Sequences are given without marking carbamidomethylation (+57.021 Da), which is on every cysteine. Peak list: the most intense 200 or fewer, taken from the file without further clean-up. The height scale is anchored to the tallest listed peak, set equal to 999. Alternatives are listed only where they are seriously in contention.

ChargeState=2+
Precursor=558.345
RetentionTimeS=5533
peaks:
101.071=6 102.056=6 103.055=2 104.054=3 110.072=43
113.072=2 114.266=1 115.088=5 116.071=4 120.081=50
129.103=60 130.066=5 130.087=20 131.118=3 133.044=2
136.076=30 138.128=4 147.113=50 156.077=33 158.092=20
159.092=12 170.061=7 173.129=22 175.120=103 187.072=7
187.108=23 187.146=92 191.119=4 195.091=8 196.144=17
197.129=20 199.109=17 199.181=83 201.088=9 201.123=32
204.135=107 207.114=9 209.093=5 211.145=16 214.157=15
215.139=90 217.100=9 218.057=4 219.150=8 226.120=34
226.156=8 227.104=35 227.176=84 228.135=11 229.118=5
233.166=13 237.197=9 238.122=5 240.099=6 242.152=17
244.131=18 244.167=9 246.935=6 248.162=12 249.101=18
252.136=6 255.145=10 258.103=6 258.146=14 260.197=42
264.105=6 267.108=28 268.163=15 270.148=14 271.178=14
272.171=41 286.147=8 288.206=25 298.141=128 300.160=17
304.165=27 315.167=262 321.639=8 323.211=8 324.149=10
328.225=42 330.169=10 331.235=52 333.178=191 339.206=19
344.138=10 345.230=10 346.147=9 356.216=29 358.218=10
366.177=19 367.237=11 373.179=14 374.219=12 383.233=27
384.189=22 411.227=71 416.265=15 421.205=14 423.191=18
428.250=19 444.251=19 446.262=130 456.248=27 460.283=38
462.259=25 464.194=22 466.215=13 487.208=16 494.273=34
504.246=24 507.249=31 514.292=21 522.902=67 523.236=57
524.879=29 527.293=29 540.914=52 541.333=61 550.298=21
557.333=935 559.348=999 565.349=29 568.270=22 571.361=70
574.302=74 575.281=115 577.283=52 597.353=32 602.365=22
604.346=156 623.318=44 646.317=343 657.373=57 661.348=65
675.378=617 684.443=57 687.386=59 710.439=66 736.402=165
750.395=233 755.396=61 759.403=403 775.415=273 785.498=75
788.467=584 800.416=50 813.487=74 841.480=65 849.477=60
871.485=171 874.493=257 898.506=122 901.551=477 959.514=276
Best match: TLLIATSVAAR [99%]
Formula: C49H90N14O15 | Calculated monoisotopic mass: 1114.6710 Da | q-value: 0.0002 | Precursor neutral mass: 1114.675 Da
Annotated peaks: [(675.378, "y7"), (788.467, "y8"), (901.551, "y9"), (604.346, "y6"), (175.120, "y1"), (187.146, "a2"), (215.139, "b2"), (657.373, "y7-H2O"), (328.225, "b3"), (197.129, "b2-H2O"), (158.092, "y1-NH3"), (242.152, "internal VAA"), (416.265, "y4"), (258.146, "internal SVA")]

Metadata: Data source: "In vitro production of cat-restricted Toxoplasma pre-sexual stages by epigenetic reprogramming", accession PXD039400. Organisms in this study: Homo sapiens and Toxoplasma gondii RH. Recorded for this sample: strain: RH AP2XII-1 mAID / AP2XI-2 mAID; material: infected human foreskin fibroblast cells; genotype: AP2XII-1 and AP2XI-2 conditional double knockdown (auxin-inducible degron); treatment: indole-3-acetic acid (AP2 depletion); time: 48 h; medium: DMEM with 10% fetal bovine serum. The protein sample was treated with trypsin for digestion. The instrument used was Q Exactive HF.